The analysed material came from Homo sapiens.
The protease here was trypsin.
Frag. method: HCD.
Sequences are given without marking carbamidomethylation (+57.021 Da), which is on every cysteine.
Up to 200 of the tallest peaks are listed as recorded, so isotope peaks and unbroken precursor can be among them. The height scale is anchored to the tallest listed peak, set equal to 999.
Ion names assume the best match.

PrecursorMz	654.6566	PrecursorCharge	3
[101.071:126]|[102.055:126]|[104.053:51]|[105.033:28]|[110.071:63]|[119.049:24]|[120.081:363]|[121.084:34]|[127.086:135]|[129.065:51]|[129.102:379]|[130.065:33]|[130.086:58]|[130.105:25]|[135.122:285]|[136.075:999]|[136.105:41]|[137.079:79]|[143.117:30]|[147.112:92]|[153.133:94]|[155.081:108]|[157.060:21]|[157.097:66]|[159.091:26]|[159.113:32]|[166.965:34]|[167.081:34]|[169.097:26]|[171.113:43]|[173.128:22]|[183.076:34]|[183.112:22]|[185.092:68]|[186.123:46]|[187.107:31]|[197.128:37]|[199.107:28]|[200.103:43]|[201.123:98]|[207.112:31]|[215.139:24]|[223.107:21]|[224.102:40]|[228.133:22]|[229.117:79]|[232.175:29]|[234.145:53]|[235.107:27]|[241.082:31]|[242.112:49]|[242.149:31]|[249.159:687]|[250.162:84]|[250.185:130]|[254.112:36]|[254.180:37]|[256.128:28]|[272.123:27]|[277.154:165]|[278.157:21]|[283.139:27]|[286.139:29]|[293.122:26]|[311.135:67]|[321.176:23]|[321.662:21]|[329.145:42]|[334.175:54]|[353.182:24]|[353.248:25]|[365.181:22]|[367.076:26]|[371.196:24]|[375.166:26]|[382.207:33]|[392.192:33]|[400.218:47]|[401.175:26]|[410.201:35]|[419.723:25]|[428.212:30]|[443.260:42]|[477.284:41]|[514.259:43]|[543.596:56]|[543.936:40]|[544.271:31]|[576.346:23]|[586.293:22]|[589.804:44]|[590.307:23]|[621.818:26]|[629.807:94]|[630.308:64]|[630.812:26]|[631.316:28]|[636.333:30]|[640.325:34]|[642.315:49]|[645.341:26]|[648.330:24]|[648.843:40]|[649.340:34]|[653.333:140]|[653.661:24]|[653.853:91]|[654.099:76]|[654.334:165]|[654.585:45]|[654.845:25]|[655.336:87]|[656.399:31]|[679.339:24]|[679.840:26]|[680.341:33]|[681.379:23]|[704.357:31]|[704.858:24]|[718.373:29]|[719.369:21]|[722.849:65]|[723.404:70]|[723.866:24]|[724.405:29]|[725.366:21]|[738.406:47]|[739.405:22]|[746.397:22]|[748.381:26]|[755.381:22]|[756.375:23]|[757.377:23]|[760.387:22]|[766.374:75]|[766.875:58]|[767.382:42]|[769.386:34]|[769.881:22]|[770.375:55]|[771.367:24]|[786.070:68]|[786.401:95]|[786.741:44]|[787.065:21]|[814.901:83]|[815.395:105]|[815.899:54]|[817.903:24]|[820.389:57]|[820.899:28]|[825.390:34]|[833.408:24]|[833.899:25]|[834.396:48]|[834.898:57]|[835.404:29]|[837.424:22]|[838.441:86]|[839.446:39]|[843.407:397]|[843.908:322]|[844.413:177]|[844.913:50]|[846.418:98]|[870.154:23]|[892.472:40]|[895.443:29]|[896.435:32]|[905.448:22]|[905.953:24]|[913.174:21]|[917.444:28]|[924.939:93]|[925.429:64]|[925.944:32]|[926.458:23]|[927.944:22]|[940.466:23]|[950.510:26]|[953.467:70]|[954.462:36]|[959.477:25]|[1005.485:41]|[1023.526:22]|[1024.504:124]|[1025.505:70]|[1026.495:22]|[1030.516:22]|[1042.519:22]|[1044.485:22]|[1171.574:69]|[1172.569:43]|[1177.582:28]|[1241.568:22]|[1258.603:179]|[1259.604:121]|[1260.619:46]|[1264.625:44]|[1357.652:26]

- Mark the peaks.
  - y1 +K, 147.11
- y2 +S, 234.15
- y3 +S, 321.18
- y4 +R, 477.28
- y5 +V, 576.35
- y6 +F, 723.40
- y7 +D, 838.44
- y7(2+), 419.72
- y8 +D, 953.47
- y9 +A, 1024.50
- y10 +F, 1171.57
- y10(2+), 586.29
- y11 +S, 1258.60
- y11(2+), 629.81
- y12 +V, 1357.65
- y12(2+), 679.34
- y13(2+) +S, 722.85
- y14(2+) +S, 766.37
- y15(2+) +P, 814.90
- y16(2+) +G, 843.41
- y17(2+) +Y, 924.94
- b2 +LY, 277.15
- b3 +G, 334.18
- b7, 704.36
- y1-H2O, 129.10
- y1-NH3, 130.09
- y11-NH3, 1241.57
- y14-H2O(2+), 757.38
- y16-H2O(2+), 834.40
- y16-NH3(2+), 834.90
- a2, 249.16
- internal-GP-CO, 127.09
- internal-GP, 155.08
- internal-PS-CO, 157.10
- internal-SV-CO, 159.11
- internal-PS-H2O, 167.08
- internal-SV-H2O, 169.10
- internal-PS, 185.09
- internal-SV, 187.11
- internal-SF-CO, 207.11
- internal-GPS-H2O, 224.10
- internal-SF, 235.11
- internal-GPS, 242.11
- internal-PSS-H2O, 254.11
- internal-PSS, 272.12
- internal-GPSS, 329.15
- imm. F, 120.08
- imm. Y, 136.08
- imm. F isotope, 121.08
- y1-H2O isotope, 130.11
- imm. Y isotope, 137.08
- a2 isotope, 250.16
- b2 isotope, 278.16
- y11(2+) isotope, 630.31
- y11(2+) 2nd isotope, 630.81
- y11(2+) 3rd isotope, 631.32
- y12(2+) isotope, 679.84
- y12(2+) 2nd isotope, 680.34
- y6 isotope, 724.41
- y14(2+) isotope, 766.88
- y14(2+) 2nd isotope, 767.38
- y16-NH3(2+) isotope, 835.40
- y7 isotope, 839.45
- y16(2+) isotope, 843.91
- y16(2+) 2nd isotope, 844.41
- y16(2+) 3rd isotope, 844.91
- y8 isotope, 954.46
- y9 isotope, 1025.51
- y10 isotope, 1172.57
- y11 isotope, 1259.60
- y11 2nd isotope, 1260.62

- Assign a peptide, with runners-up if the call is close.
  LYGPSSVSFADDFVRSSK (99%)

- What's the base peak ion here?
  The m/z 136.075 peak is imm. Y, meaning the immonium ion of tyrosine.

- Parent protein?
  Serpin H1 (SERPINH1, P50454), residues 134 to 151.

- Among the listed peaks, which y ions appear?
  y1, y2, y3, y4, y5, y6, y7, y8, y9, y10, y11, y12, y13, y14, y15, y16 and y17.

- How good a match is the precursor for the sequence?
  Theoretical m/z = 654.6583, thus error = -2.6 ppm.